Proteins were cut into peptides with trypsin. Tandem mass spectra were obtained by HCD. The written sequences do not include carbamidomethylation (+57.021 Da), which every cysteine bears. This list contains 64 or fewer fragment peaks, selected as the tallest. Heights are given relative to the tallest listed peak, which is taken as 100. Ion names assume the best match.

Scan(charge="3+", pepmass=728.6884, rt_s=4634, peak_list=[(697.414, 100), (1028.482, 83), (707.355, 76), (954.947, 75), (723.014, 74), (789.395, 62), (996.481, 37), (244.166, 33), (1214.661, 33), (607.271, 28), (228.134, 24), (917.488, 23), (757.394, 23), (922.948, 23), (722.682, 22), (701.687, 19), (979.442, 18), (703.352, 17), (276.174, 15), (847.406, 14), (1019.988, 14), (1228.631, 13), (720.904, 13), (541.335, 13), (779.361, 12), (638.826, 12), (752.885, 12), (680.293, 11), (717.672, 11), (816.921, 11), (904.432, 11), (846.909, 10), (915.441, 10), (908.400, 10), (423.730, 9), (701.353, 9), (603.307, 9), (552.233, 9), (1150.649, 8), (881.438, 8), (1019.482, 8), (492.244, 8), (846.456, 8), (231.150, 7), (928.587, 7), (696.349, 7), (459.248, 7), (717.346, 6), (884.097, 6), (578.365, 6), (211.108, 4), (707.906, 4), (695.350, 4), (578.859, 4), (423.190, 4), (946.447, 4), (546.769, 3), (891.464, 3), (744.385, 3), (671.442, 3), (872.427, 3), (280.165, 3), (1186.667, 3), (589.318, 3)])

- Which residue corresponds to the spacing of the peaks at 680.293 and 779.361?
  That is a gap of 99.068, so it matches valine (V) (residue mass 99.068).

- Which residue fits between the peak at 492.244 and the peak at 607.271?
  Observed difference: 115.027. Matching residue: aspartate (D). Residue mass: 115.027.

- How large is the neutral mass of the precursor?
  The neutral mass is 2183.043 Da, from (m/z − 1.00728) × 3.

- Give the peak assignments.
  423.190: y3 +M(ox)EK
552.233: y4 +E
680.293: y5 +Q
779.361: y6 +V
908.400: y7 +E
979.442: y8 +A
789.395: y13^2
846.909: y14^2 +D
904.432: y15^2 +D
1028.482: y17^2 +FT
276.174: b2 +KF
492.244: b4 +TD
607.271: b5 +D
546.769: b9^2
603.307: b10^2 +I
638.826: b11^2 +A
703.352: b12^2 +E
752.885: b13^2 +V
816.921: b14^2 +Q
881.438: b15^2 +E
954.947: b16^2 +M(ox)
1019.482: b17^2 +E
915.441: y8-64
757.394: y13-64^2
996.481: y17-64^2
872.427: b15-18^2
946.447: b16-17^2
707.355: precursor-64^3
722.682: precursor-18^3
723.014: precursor-17^3
228.134: int. VQ
847.406: y14^2 13C
1019.988: b17^2 13C

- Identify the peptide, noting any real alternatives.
  - KFTDDLRESIAEVQEM(ox)EK	confident